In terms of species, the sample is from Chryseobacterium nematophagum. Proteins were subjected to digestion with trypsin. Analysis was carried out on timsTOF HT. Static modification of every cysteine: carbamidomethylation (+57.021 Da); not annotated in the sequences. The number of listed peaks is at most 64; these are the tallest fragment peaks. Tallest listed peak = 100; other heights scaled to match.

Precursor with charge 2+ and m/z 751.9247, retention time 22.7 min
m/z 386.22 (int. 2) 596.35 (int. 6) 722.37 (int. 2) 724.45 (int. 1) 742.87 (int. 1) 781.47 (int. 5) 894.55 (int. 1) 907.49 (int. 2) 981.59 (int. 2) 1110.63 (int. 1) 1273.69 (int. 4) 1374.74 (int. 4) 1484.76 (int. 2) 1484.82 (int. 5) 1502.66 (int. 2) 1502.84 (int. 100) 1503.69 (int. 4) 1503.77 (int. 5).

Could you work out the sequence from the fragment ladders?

The neutral mass of the precursor (m/z 751.9247, 2+) is 1501.835 Da.

y ladder from the C-terminus, baseline water + proton = 19.018:
y? 386.22: +367.20 = unidentified residues
y? 596.35: +210.13 = a gap that fits L/I + P (order open)
y? 724.45: +128.10 = K
y? 781.47: +57.02 = G
y? 894.55: +113.08 = L/I
y? 981.59: +87.04 = S
y? 1110.63: +129.04 = E
y? 1273.69: +163.06 = Y
y? 1374.74: +101.05 = T
From the final y ion to the whole peptide (MH+): 128.10 = K

With a proton (1.007) as the starting point, the b ladder from the N-terminus reads:
b? 722.37: +721.36 = unidentified residues
b? 907.49: +185.12 = a gap that fits G + K (order open)

Result: KTYESLGK<gap 210.13><gap 367.20>, incomplete where a mass is shown. I and L are not distinguished.

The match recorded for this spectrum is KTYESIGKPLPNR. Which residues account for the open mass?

PL accounts for the 210.13 gap (calc. 210.137).
PNR accounts for the 367.20 gap (calc. 367.197).
Whole peptide: calculated 1501.825 Da, measured 1501.835.

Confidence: 99%
Fragment assignments: 386.22 = y3; 596.35 = y5; 722.37 = b6; 724.45 = y6; 781.47 = y7; 894.55 = y8; 907.49 = b8; 981.59 = y9; 1110.63 = y10; 1273.69 = y11; 1374.74 = y12; 1502.84 = precursor